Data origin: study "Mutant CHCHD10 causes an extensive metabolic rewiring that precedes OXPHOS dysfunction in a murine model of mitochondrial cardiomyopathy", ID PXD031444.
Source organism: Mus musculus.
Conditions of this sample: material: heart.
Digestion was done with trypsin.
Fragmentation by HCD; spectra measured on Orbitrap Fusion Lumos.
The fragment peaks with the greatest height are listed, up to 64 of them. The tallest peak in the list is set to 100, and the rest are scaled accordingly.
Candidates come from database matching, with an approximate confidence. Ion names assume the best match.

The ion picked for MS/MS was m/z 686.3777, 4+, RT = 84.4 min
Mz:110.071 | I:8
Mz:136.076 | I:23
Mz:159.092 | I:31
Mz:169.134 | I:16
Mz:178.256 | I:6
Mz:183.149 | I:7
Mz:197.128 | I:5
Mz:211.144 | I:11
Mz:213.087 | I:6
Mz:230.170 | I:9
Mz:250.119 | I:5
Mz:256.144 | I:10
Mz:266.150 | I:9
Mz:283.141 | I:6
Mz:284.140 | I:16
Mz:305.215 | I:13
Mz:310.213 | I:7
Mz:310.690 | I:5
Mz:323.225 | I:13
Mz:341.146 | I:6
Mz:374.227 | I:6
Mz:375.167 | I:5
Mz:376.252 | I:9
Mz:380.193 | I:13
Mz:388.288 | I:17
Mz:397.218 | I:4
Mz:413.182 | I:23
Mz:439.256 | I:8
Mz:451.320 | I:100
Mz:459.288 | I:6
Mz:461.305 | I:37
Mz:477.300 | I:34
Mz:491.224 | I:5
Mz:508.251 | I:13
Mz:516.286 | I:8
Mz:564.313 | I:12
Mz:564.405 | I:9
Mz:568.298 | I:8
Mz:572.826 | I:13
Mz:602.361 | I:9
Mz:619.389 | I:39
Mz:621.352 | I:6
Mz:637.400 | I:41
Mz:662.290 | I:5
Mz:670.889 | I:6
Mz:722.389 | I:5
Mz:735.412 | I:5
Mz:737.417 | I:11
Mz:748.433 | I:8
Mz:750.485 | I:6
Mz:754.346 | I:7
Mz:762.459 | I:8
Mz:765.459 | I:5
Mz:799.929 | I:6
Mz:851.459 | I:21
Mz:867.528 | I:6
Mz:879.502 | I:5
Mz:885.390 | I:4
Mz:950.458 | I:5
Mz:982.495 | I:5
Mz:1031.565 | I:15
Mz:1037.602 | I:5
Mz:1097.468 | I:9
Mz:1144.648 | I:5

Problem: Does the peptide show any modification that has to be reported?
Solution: Yes, the peptide carries a TMTpro tag on K2 and a TMTpro tag on K17.

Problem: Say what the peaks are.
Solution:
y1+ +K[TMTpro] 451.320
y2+ +W 637.400
y3+ +Q 765.459
y4+ +N 879.502
y7+ +PPA 1144.648
y7++ 572.826
b2+ +WK[TMTpro] 619.389
b5+ +PWE 1031.565
b5++ 516.286
b7++ +PL 621.352
b8++ +V 670.889
b9++ +E 735.412
b10++ +E 799.929
y2-NH3++ 310.690
y3-NH3+ 748.433
y7-NH3++ 564.313
b2-NH3+ 602.361
int(PL-CO) 183.149
int(PL) 211.144
int(PW-CO) 256.144
int(PPA) 266.150
int(PAN) 283.141
int(PW) 284.140
int(PLV) 310.213
int(PPAN) 380.193
int(PWE) 413.182
int(EPLV) 439.256
int(PPANQ) 508.251
int(PLVEE) 568.298
int(PWEPLV) 722.389
imm(W) 159.092
cleaved tag 305.215

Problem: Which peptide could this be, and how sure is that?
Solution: WK[TMTpro]PWEPLVEEPPANQWK[TMTpro]
Probability correct: 99%
Could also be: none close

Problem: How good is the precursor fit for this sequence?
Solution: The calculated value is m/z 686.3779, and the resulting error is -0.3 ppm.